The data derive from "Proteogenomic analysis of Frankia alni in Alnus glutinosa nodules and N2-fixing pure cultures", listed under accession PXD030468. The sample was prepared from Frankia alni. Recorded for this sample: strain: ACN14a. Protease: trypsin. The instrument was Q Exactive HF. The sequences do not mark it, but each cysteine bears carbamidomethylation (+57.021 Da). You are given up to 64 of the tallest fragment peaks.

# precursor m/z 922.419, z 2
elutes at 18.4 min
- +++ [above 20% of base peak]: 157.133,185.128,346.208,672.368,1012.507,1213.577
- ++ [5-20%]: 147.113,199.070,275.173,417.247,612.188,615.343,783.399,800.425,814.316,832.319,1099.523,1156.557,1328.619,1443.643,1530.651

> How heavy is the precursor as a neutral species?
A neutral mass of 1842.823 Da follows from (m/z − 1.00728) × 2.

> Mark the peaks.
147.113 is y1+ | 275.173 is y2+ | 346.208 is y3+ | 417.247 is y4+ | 615.343 is y6+ | 672.368 is y7+ | 800.425 is y8+ | 1012.507 is y10+ | 1099.523 is y11+ | 1156.557 is y12+ | 1213.577 is y13+ | 1328.619 is y14+ | 1443.643 is y15+ | 1530.651 is y16+ | 185.128 is b2+ | 832.319 is b9+ | 783.399 is y8-NH3+ | 814.316 is b9-H2O+ | 157.133 is a2+

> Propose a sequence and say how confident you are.
LAESDDGGSPDQGPTAAQK, 99%